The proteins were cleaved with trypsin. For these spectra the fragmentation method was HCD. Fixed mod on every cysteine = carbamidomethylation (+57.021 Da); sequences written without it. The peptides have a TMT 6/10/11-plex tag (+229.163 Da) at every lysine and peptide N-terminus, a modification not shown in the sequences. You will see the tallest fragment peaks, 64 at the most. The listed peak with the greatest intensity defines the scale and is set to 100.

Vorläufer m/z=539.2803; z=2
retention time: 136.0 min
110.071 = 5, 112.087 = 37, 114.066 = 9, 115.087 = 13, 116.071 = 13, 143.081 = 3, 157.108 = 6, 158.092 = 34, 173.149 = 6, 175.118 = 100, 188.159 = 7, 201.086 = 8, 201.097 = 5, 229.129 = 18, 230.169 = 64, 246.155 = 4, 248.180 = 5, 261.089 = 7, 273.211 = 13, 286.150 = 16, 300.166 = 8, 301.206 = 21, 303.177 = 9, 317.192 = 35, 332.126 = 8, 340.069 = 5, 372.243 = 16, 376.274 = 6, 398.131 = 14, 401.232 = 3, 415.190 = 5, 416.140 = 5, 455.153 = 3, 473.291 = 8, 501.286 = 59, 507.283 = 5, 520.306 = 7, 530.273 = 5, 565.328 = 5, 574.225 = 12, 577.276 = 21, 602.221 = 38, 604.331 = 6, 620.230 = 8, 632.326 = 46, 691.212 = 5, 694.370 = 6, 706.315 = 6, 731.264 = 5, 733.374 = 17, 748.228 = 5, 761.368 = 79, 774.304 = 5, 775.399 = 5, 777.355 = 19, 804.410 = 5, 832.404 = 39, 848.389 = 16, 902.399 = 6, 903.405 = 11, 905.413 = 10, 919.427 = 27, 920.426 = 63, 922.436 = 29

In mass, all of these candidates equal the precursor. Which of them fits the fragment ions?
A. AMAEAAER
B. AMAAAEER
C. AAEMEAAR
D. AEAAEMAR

The peptide is AAEMEAAR (C). Matched b and y ion counts: 4 for A, 3 for B, 12 for C and 7 for D.

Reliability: 99%
Annotated peaks:
ion	m/z
y1	175.118
y2	246.155
y3	317.192
y5	577.276
y6	706.315
y7	777.355
b1	301.206
b2	372.243
b3	501.286
b4	632.326
b5	761.368
b6	832.404
y1-H2O	157.108
y1-NH3	158.092
y2-NH3	229.129
y3-NH3	300.166
a1	273.211
a3	473.291
a4	604.331
a5	733.374
a6	804.410
prec-H2O++	530.273
internal AA-CO	115.087
internal AA	143.081
internal AE	201.086
internal EM	261.089
internal AEM	332.126
R-NH3 immonium	112.087
whole tag	230.169